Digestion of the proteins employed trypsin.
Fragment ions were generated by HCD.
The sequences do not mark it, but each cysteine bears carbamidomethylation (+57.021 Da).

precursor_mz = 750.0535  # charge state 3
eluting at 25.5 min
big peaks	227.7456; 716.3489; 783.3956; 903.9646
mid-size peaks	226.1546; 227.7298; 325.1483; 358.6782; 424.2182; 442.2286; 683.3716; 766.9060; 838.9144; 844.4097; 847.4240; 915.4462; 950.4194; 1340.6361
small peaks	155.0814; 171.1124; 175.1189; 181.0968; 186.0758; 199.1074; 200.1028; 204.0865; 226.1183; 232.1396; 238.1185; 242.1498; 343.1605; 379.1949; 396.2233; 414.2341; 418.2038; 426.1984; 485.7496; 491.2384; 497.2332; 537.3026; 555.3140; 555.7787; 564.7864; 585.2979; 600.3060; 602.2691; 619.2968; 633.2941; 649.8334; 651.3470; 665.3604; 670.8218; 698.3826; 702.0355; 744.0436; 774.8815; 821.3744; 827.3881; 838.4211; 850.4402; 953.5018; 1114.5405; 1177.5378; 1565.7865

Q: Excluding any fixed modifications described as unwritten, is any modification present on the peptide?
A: No reportable modification.

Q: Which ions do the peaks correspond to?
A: y1 = 175.12 | y2 = 232.14 | y4 = 491.24 | y5 = 619.30 | y6 = 716.35 | y6(2+) = 358.68 | y7 = 844.41 | y8 = 915.45 | y10 = 1114.54 | y12 = 1340.64 | y12(2+) = 670.82 | y14 = 1565.79 | y14(2+) = 783.40 | y15(2+) = 847.42 | y16(2+) = 903.96 | y17(2+) = 953.50 | y19(3+) = 702.04 | b4 = 343.16 | b5 = 442.23 | b6 = 555.31 | b7 = 683.37 | b15(2+) = 766.91 | y5-NH3 = 602.27 | y7-NH3 = 827.39 | y14-NH3(2+) = 774.88 | y15-H2O(2+) = 838.42 | y15-NH3(2+) = 838.91 | b4-H2O = 325.15 | b5-H2O = 424.22 | b6-H2O = 537.30 | b7-H2O = 665.36 | a5 = 414.23 | precursor-H2O(3+) = 744.04 | int. GP = 155.08 | int. PT-CO = 171.11 | int. PT-H2O = 181.10 | int. PT = 199.11 | int. AQ = 200.10 | int. QP = 226.12 | int. PK = 226.15 | int. LQ = 242.15 | int. PEAQ = 426.20 | int. PEAQA = 497.23 | int. PKPEAQ = 651.35

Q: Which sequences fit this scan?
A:
1) SGPTVLQPKPEAQAQPQMQGR [99%]